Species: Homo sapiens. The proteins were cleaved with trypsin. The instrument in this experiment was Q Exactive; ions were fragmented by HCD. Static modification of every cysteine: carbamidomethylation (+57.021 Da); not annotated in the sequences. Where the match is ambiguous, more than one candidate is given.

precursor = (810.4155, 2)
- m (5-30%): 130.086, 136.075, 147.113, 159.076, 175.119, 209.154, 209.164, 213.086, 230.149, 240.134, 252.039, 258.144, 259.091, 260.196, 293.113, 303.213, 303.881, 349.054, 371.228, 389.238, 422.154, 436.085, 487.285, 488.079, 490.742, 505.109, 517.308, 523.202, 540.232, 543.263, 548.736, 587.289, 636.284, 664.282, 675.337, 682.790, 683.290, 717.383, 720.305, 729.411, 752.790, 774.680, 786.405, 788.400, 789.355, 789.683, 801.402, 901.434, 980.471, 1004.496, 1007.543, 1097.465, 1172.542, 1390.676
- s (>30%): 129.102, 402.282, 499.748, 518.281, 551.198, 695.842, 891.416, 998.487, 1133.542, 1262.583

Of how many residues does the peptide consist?
Length: 14 residues.

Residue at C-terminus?
The residue is arginine (R).

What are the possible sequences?
* TKKQ[Deamidated]ELSEAEQATR, 99%

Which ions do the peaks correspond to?
175.119 → y1
230.149 → b2
487.285 → b4
675.337 → y6
695.842 → y12++
729.411 → b6
801.402 → prec-H2O++
891.416 → y8
1004.496 → y9
1133.542 → y10
1262.583 → y11
1390.676 → y12

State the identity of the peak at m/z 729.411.
That's b6 at m/z 729.411, in other words the first 6 residues (TKKQEL), charge 1+.

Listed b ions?
b2, b4 and b6.

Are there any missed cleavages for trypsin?
Missed after K2 and K3; count 2.

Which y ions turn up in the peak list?
y1, y6, y8, y9, y10, y11 and y12.